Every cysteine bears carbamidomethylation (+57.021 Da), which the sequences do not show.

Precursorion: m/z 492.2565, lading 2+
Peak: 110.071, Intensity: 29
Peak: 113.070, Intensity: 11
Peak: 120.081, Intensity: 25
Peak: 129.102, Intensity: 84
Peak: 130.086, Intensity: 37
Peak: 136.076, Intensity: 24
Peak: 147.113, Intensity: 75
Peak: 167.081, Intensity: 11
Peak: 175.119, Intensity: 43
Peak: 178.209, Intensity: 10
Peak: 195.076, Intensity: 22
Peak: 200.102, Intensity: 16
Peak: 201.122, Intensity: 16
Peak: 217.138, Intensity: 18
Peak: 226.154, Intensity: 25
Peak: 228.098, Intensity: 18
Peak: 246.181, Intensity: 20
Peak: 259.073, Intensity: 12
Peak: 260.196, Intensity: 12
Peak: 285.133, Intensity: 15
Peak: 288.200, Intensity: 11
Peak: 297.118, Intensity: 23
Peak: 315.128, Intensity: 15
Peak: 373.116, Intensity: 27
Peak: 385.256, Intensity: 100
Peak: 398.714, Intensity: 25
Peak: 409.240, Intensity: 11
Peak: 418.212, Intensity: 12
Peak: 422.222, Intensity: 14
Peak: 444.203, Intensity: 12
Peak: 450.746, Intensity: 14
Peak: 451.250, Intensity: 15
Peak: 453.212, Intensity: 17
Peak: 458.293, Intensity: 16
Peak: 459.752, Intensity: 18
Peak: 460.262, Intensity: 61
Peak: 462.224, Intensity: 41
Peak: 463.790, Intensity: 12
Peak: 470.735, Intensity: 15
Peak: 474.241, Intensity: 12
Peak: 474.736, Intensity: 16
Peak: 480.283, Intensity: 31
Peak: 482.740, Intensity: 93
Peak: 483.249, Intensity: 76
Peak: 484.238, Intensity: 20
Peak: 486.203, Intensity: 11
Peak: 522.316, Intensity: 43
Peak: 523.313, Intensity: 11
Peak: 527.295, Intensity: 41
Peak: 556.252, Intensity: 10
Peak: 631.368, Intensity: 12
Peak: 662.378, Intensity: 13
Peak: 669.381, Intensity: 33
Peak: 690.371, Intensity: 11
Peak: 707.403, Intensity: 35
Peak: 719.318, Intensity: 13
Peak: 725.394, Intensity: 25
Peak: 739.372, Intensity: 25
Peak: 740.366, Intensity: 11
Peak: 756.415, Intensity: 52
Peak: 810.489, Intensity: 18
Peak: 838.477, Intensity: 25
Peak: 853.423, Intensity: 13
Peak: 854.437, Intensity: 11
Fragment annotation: y1+ at 175.119 | y2+ at 288.200 | y3+ at 385.256 | y4+ at 522.316 | y5+ at 669.381 | y6+ at 756.415 | y7++ at 422.222 | b2+ at 228.098 | b3+ at 315.128 | b3-H2O+ at 297.118 | a1+ at 113.070 | a2+ at 200.102 | prec-H2O++ at 483.249 | imm H at 110.071 | imm F at 120.081
Top hit: [+26.0157]-NSSFHPIR
Conf.: 85%
Alternatives: QM[+15.9949]NLAYVK isolated at M+1 (10%)
Monoisotopic mass: 982.4985 Da
Explained intensity: 31%
Bonds covered: 7 of 7
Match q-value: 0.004
Residues whose order the peaks leave open: none

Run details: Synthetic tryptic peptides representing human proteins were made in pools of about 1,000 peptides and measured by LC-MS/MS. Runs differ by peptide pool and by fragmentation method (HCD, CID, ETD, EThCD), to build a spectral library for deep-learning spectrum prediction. Sample details: run type: standard; material: synthetic tryptic peptide pool. For these measurements the instrument was Orbitrap Fusion ETD and fragmentation was done by HCD. Origin: chemical peptide synthesis.